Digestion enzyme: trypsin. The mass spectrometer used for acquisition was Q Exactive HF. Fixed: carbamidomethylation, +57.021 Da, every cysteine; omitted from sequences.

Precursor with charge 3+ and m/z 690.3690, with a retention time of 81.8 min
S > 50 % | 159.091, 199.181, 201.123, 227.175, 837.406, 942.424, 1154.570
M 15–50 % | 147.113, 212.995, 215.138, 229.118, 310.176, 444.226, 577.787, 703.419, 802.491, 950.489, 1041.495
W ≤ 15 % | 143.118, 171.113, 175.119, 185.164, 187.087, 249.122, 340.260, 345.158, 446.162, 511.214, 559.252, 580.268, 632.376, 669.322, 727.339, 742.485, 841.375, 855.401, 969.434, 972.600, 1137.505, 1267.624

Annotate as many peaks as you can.
147.113: y1 | 201.123: a2 | 229.118: b2 | 310.176: b3-H2O | 345.158: internal ALC | 444.226: internal VALC | 580.268: b5 | 632.376: y5 | 703.419: y6 | 727.339: b6 | 802.491: y7 | 841.375: b7 | 969.434: b8 | 972.600: y9 | 1137.505: b10-NH3 | 1267.624: b11

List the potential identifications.
DIVHDFNQQGLVALCVLK
Reliability: 99%
Other possibilities: n/a

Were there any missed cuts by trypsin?
There are none.

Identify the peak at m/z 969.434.
What appears at m/z 969.434 is b8, namely the first 8 residues (DIVHDFNQ), charge 1+.

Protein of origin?
Hypoxanthine phosphoribosyltransferase (DPMN_058387, A0A9D4C1X7), residues 51 to 68.

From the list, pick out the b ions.
b2, b5, b6, b7, b8 and b11.